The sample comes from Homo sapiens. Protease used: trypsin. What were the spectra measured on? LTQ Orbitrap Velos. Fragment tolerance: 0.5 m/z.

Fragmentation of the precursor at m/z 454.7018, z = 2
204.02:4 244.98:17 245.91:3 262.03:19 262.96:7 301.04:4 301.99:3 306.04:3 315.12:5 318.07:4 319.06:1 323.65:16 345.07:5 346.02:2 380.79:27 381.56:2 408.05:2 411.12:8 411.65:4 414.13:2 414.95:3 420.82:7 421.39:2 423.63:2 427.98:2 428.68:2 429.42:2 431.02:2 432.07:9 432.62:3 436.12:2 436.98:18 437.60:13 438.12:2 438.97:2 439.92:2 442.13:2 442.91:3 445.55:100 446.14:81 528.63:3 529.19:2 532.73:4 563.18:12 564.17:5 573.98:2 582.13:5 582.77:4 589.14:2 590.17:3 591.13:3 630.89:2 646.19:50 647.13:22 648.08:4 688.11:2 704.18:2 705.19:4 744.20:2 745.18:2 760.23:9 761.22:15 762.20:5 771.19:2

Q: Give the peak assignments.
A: prec-H2O(2+) at 445.55, b2 at 244.98, y7-H2O(2+) at 323.65, y8-H2O at 761.22, y6 at 563.18, y6 iso1 at 564.17, b7 at 705.19, a3 at 318.07, y2 at 204.02, b7-NH3 at 688.11

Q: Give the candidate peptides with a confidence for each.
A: EDTTNSGGK - probable

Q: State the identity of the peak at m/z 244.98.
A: The signal at m/z 244.98 corresponds to b2, namely the first 2 residues (ED), charge 1+.

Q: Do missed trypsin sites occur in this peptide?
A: Zero missed sites.

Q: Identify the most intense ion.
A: It is prec-H2O(2+) at m/z 445.55: the whole peptide after loss of water.

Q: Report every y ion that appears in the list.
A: y2 and y6.